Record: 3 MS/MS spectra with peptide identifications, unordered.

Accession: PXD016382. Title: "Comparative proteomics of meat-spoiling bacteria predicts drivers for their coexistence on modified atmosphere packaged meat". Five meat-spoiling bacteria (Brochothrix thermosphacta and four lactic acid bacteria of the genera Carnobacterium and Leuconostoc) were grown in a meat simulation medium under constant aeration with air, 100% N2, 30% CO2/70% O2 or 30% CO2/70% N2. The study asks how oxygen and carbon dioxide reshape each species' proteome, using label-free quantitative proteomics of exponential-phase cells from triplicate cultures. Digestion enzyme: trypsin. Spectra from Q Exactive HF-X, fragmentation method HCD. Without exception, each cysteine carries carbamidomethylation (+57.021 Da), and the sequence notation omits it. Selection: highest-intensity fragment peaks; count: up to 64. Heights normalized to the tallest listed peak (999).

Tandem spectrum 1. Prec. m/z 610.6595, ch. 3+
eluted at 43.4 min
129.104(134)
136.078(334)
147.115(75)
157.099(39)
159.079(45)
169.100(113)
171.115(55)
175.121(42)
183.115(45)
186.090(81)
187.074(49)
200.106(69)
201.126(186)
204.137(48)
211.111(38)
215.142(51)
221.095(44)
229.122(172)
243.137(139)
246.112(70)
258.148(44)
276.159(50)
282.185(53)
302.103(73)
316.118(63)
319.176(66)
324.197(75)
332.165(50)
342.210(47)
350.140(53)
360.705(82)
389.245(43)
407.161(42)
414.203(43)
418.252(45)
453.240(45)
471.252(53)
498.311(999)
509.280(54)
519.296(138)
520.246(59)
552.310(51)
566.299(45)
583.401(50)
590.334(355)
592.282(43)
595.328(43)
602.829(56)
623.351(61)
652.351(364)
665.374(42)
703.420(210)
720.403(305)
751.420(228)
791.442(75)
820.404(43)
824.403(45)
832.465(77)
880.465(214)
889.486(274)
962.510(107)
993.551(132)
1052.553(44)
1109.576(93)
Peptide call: SGTPAIGVGQGNAPAYIEK [almost certain]
Calculated monoisotopic mass: 1828.9319 Da | Precursor mass error: +13.5 ppm | Matched intensity: 30% | Precursor neutral mass: 1828.957 Da
Fragment assignments:
- y1-H2O, 129.104
- Imm-Y, 136.078
- y1, 147.115
- b3, 246.112
- y2-H2O, 258.148
- y2, 276.159
- int PAI, 282.185
- int PAY, 332.165
- y6²⁺, 360.705
- y3, 389.245
- b5, 414.203
- b6-H2O, 509.280
- y4, 552.310
- b7-H2O, 566.299
- y5, 623.351
- y13²⁺, 652.351
- b8-H2O, 665.374
- y6, 720.403
- y7, 791.442
- y9, 962.510

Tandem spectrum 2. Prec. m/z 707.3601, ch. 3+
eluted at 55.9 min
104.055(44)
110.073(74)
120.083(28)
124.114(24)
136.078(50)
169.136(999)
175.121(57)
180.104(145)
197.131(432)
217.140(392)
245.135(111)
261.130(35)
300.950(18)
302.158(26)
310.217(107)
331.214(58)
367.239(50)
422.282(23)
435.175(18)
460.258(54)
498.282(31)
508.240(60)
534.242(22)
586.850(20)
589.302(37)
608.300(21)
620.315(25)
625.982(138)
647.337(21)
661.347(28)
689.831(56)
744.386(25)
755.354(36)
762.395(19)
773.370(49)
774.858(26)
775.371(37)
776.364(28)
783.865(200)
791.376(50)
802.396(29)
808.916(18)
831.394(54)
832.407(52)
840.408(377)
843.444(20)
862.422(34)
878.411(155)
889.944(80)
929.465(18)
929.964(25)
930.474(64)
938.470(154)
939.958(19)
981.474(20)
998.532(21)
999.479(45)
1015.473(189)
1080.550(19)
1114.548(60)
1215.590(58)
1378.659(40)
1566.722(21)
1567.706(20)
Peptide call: LMPVLGMYTVHSW(+15.99)EEGVR [almost certain]
Calculated monoisotopic mass: 2119.0231 Da | Precursor mass error: +16.7 ppm | Matched intensity: 83% | Precursor neutral mass: 2119.058 Da
Fragment assignments:
- Imm-M, 104.055
- Imm-H, 110.073
- Imm-Y, 136.078
- int PV-CO, 169.136
- y1, 175.121
- int PV, 197.131
- a2, 217.140
- b2, 245.135
- int LGM, 302.158
- int PVL, 310.217
- y3, 331.214
- int PVLG, 367.239
- y4, 460.258
- int PVLGM, 498.282
- y8²⁺, 508.240
- y5, 589.302
- y10²⁺, 608.300
- y16³⁺, 625.982
- int PVLGMY, 661.347
- y11²⁺, 689.831
- y12²⁺, 755.354
- y6-H2O, 773.370
- y13-H2O²⁺, 774.858
- y13²⁺, 783.865
- y6, 791.376
- y14²⁺, 840.408
- y7, 878.411
- y15²⁺, 889.944
- y16-H2O²⁺, 929.465
- y16-NH3²⁺, 929.964
- y16²⁺, 938.470
- y8, 1015.473
- y9, 1114.548
- y10, 1215.590
- y11, 1378.659
- y13, 1566.722

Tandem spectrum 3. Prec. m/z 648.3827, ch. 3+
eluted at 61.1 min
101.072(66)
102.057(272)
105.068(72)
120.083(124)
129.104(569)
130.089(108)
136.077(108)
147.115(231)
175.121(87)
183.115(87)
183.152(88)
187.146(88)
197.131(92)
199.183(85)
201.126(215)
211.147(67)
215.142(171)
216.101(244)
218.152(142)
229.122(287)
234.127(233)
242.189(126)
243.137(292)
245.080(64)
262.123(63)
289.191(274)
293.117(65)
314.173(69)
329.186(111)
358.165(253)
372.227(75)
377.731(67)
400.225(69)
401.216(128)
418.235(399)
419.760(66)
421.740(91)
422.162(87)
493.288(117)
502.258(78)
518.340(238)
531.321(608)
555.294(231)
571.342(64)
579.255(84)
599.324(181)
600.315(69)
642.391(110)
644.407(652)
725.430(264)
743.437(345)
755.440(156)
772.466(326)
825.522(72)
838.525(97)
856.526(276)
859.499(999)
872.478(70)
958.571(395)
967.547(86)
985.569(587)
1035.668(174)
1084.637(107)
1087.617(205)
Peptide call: IKITDATLEVSQLIEAAK [almost certain]
Calculated monoisotopic mass: 1942.0987 Da | Precursor mass error: +14.2 ppm | Matched intensity: 75% | Precursor neutral mass: 1942.126 Da
Fragment assignments:
- Imm-Q, 101.072
- Imm-E, 102.057
- y1-H2O, 129.104
- y1-NH3, 130.089
- y1, 147.115
- int IT-CO, 187.146
- int IT-H2O, 197.131
- y2-NH3, 201.126
- int IT, 215.142
- int SQ, 216.101
- y2, 218.152
- int EV, 229.122
- b2, 242.189
- int LE, 243.137
- y3, 289.191
- int IEA, 314.173
- int SQL, 329.186
- b7²⁺, 372.227
- y7-H2O²⁺, 377.731
- y4-H2O, 400.225
- y4, 418.235
- b8-H2O²⁺, 419.760
- y8-NH3²⁺, 421.740
- b9²⁺, 493.288
- y5, 531.321
- b6, 642.391
- y6, 644.407
- b7-H2O, 725.430
- b7, 743.437
- y7-NH3, 755.440
- y7, 772.466
- b8, 856.526
- y8, 859.499
- y9, 958.571
- b9, 985.569
- b10, 1084.637
- y10, 1087.617